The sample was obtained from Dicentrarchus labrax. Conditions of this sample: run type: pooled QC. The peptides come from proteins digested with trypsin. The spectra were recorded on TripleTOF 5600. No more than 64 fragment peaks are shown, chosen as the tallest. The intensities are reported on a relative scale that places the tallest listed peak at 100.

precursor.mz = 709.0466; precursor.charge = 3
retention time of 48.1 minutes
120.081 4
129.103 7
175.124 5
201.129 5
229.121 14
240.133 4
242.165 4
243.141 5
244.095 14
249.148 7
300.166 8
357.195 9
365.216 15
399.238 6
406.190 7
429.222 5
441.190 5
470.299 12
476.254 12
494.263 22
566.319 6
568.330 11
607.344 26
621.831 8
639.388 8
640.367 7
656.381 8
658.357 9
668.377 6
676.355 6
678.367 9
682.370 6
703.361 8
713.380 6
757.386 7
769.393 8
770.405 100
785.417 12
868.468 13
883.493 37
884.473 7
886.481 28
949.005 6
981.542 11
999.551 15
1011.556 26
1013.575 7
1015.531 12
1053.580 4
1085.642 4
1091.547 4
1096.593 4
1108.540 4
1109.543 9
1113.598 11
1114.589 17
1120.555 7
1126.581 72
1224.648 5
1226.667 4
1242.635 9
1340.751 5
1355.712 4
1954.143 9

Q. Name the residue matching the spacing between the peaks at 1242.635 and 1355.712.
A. gap=113.077; residue=leucine or isoleucine (L/I); residue mass=113.084

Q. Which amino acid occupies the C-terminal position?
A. Lysine, i.e. K.

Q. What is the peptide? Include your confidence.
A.
#1 VEKLWETIDQLYLEFAK (confident)

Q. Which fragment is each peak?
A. 120.081 immonium F, 129.103 y1-H2O, 229.121 b2, 244.095 int(DQ), 365.216 y3, 470.299 b4, 476.254 y4-H2O, 494.263 y4, 607.344 y5, 621.831 b10++, 656.381 b5, 678.367 b11++, 703.361 precursor-NH3+++, 770.405 y6, 785.417 b6, 868.468 b7-H2O, 883.493 y7, 886.481 b7, 949.005 y15++, 981.542 b8-H2O, 999.551 b8, 1011.556 y8, 1109.543 y9-NH3, 1114.589 b9, 1126.581 y9, 1224.648 b10-H2O, 1242.635 b10, 1355.712 b11

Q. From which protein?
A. Alpha-actinin-3 (A0A8C4FFA3), residues 488 to 504; the same sequence is also encoded elsewhere (other genes: 9).

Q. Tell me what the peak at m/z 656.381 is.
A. m/z 656.381: b5, the first 5 residues (VEKLW), charge 1+.

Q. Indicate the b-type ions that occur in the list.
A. b2, b4, b5, b6, b7, b8, b9, b10 and b11.